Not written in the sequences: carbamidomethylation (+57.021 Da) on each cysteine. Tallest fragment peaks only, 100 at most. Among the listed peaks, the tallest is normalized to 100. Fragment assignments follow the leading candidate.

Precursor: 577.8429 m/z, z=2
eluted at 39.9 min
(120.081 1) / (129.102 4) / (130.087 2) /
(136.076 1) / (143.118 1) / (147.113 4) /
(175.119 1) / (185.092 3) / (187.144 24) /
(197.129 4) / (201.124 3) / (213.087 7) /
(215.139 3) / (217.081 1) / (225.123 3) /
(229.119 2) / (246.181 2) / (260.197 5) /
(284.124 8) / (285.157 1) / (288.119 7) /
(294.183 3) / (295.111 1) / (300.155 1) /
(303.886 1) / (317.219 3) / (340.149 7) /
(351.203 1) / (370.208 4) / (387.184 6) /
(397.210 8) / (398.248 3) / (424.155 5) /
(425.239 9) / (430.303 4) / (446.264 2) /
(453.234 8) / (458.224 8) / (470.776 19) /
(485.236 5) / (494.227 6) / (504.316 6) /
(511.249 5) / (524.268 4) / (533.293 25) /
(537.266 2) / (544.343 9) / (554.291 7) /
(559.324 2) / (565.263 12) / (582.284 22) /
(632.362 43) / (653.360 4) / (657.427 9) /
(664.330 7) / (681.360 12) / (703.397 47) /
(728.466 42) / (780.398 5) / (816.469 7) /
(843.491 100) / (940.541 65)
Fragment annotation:
y1+ 147.113
y2+ 260.197
y4+ 430.303
y5+ 544.343
y6+ 657.427
y7+ 728.466
y8+ 843.491
y9+ 940.541
y9++ 470.776
b2+ 215.139
y1-H2O+ 129.102
y1-NH3+ 130.087
b2-H2O+ 197.129
b3-H2O+ 294.183
a2+ 187.144
int PD-CO 185.092
int PD 213.087
int PDA 284.124
int NAV 285.157
int DAL 300.155
int ALNA 370.208
int LPDA 397.210
int PDALN 511.249
int PDALNA 582.284
Proposed peptides: {"TLPDALNAVLK": 0.99}
Intensity explained: 57%; Bonds covered: 8 of 10; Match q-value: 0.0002; From protein: Mitochondrial carrier protein (PPAR00522_LOCUS22736, A0A7S0VRJ7); Protein positions: 135-145; Order not fixed by the main ion series: T1-L2, A8-V9

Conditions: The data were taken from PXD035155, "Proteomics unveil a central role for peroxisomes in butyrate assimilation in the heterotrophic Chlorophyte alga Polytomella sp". Organism(s): Polytomella sp. SAG 198.80. Conditions of this sample: strain: SAG 198.80; material: cells; medium: HBP medium with butyrate (1 gC/L); time: exponential growth phase. The digesting enzyme was trypsin. Note that the instrument was Q Exactive HF.